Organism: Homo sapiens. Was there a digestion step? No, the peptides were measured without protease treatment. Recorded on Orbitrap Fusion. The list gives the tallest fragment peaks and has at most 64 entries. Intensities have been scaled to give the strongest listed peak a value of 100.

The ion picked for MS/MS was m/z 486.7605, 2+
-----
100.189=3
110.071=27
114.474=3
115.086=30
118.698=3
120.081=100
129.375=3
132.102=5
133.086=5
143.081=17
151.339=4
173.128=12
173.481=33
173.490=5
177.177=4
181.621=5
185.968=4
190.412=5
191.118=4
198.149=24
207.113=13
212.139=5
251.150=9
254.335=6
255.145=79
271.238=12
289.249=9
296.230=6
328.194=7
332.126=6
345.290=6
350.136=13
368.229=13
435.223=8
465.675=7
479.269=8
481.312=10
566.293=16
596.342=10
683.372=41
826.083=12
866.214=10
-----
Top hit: AAFSDLLHV
Confidence: 0.99
Chemical formula: C45H69N11O13
Theoretical neutral mass: 971.5076 Da
Intensity explained: 59%
Bond coverage: 6 of 8
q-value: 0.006
Measured neutral mass: 971.506 Da
Labelled peaks: {"y2": 255.15, "y3": 368.23, "y4": 481.31, "y5": 596.34, "y6": 683.37, "b2": 143.08, "a2": 115.09, "int. LH": 251.15, "int. FSD-H2O": 332.13, "int. FSD": 350.14, "H immonium": 110.07, "F immonium": 120.08}